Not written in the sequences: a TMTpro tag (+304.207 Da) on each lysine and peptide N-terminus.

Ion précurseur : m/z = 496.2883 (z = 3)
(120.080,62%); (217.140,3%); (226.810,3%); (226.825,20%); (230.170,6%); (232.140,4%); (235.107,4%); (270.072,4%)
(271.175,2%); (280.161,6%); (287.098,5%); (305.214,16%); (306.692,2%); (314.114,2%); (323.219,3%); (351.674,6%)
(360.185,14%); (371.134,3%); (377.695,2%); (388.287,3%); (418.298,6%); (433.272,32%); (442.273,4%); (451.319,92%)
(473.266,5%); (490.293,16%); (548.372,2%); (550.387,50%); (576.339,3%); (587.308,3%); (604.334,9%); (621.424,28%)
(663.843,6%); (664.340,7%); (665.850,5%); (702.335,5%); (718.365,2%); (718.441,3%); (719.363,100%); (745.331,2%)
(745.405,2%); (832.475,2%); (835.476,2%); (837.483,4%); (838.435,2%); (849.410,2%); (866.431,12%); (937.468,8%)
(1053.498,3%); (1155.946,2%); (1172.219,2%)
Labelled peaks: 719.363 (b4); 451.319 (y1); 120.080 (Imm-F); 550.387 (y2); 433.272 (b1); 621.424 (y3); 305.214 (intact tag); 490.293 (b2); 866.431 (b5); 604.334 (b3); 937.468 (b6); 702.335 (b4-NH3); 473.266 (b2-NH3); 287.098 (internal GND); 587.308 (b3-NH3); 576.339 (a3); 849.410 (b5-NH3); 838.435 (a5)
Candidates, best first:
1. QGNDFAVK [confident]
Modified residues: only the fixed ones | Molecular formula: C54[13C]14H109N13[15N]4O19 | Theoretical neutral mass: 1485.8437 Da | Error: -0.4 ppm | Cleavages seen: 7 of 7 | Protein: Putative metal-dependent hydrolase (Bd2896, Q6MJ87) | Protein's organism: Bdellovibrio bacteriovorus | Residues whose order the peaks leave open: none

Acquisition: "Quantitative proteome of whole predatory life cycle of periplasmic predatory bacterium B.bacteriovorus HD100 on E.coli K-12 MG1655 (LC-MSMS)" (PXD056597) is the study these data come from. The specimen is from Bdellovibrio bacteriovorus HD100. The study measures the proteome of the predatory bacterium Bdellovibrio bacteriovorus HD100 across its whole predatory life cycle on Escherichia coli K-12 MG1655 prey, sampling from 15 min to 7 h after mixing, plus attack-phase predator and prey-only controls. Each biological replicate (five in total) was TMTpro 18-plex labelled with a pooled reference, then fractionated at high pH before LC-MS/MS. Recorded for this sample: strain: HD100 and K-12 MG1655; material: cell pellet; genotype: wild type; medium: Ca/HEPES buffer. Protease: trypsin. The peptides were measured on Orbitrap Fusion Lumos.